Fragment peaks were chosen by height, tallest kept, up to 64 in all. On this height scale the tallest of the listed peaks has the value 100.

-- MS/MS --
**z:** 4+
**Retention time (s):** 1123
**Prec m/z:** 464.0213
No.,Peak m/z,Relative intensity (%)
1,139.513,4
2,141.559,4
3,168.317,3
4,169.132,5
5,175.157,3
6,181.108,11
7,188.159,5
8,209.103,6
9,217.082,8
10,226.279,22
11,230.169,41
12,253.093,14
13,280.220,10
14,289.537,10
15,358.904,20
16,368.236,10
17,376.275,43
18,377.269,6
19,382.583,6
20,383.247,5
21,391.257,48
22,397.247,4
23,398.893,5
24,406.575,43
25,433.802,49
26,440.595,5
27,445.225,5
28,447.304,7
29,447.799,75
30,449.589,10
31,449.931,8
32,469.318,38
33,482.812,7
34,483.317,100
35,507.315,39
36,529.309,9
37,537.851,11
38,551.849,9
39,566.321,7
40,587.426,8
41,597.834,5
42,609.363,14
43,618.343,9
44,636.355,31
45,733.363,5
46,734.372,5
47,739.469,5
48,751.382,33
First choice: [TMT6plex]-K[TMT6plex]HGLAHDEMK[TMT6plex]
Assignment confidence: 0.99
Modifications: a TMT 6/10/11-plex tag on the N-terminus, a TMT 6/10/11-plex tag on K1 and a TMT 6/10/11-plex tag on K10
Elemental formula: C73[13C]12H140N19[15N]3O21S
Precursor mass error: -2.0 ppm
Share of listed intensity explained: 66%
Bonds covered: 8 of 9
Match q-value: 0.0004
Protein: Thyroid hormone receptor-associated protein 3 (THRAP3, Q9Y2W1)
Fragment annotation:
181.108 internal AH-CO
209.103 internal AH
230.169 whole tag
253.093 internal HD
368.236 b6+++
376.275 y1
391.257 b3++
406.575 b7+++
447.799 b4++
449.589 b8+++
483.317 b5++
507.315 y2
551.849 b6++
587.426 b1
609.363 b7++
618.343 y3-H2O
636.355 y3
751.382 y4

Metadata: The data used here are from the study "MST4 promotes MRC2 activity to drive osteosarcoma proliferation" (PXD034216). The sample material stems from Homo sapiens. The sample: strain: SaOS-2; material: osteosarcoma cells; tmt mix: MST4 overexpression and empty vector control, three replicates each. The proteins had been digested by trypsin. Data were collected with HCD fragmentation on Orbitrap Fusion.